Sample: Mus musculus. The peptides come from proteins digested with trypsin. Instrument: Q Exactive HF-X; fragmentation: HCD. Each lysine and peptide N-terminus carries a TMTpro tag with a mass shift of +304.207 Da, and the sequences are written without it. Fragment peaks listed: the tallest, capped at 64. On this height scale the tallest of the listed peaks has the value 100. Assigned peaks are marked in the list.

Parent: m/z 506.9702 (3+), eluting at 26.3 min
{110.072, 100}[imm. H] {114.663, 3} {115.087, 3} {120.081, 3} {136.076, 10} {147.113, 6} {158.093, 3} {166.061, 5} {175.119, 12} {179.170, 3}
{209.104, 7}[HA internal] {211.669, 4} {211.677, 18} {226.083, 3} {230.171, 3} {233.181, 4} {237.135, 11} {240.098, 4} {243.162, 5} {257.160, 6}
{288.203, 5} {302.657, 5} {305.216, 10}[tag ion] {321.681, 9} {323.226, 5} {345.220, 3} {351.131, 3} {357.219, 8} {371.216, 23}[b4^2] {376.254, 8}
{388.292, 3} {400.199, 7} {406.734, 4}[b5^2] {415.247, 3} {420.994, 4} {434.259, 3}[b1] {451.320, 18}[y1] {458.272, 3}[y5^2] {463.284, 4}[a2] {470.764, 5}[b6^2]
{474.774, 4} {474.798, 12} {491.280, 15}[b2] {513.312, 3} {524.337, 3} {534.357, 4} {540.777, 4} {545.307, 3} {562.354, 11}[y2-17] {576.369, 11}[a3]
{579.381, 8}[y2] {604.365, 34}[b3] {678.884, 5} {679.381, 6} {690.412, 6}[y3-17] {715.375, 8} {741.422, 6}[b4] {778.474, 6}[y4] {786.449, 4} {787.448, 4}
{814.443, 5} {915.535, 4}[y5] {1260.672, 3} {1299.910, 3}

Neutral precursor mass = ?
The value is 1517.889 Da, the product of (m/z − 1.00728) and 3.

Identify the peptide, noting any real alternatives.
  EGIHAQQK	99%

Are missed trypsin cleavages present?
No missed cleavages.

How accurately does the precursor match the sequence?
Theory gives m/z 506.9677; the error is then +5.0 ppm.

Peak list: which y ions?
y1, y2, y4 and y5.

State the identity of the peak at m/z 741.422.
Ion b4 is the peak at m/z 741.422: the first 4 residues (EGIH), charge 1+.